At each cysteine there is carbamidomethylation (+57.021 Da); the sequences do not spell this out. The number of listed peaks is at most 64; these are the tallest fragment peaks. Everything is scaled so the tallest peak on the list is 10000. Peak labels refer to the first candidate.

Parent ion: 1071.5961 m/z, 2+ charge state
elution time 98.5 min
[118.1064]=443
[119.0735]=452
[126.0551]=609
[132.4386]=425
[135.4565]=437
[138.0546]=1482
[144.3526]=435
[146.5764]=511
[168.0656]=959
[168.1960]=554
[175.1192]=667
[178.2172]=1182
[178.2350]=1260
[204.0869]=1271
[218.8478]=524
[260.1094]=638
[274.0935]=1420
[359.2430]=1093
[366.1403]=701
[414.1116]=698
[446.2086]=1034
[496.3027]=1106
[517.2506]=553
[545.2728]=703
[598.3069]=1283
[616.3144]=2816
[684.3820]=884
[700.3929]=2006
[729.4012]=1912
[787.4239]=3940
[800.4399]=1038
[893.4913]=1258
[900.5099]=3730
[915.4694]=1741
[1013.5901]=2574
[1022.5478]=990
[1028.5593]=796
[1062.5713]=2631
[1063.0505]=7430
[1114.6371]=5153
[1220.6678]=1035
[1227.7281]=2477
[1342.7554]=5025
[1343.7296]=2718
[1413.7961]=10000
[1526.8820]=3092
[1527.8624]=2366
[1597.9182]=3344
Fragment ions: y1 +R (175.1192), y3 +AL (359.2430), y4 +H (496.3027), y6 +GF (700.3929), y7 +S (787.4239), y8 +L (900.5099), y9 +L (1013.5901), y10 +T (1114.6371), y11 +I (1227.7281), y12 +D (1342.7554), y13 +A (1413.7961), y14 +I (1526.8820), y15 +A (1597.9182), y17++ +GM (893.4913), b6 (545.2728), b7 +A (616.3144), b8 +I (729.4012), b9 +A (800.4399), b10 +D (915.4694), b11 +I (1028.5593), b7-H2O (598.3069), int(GMA) (260.1094)
Sequences that fit:
1. VGLSGMAIADITLLSGFHALR, probability 99%
Modifications: none | Formula: C96H160N26O27S | Theoretical neutral mass: 2141.1667 Da | Mass error: +5.1 ppm | Explained intensity: 63% | Bond coverage: 14 of 20 | Precursor neutral mass: 2141.178 Da

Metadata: Enzymatic digestion was performed using trypsin. Instrument = Orbitrap Fusion Lumos; fragmentation = HCD.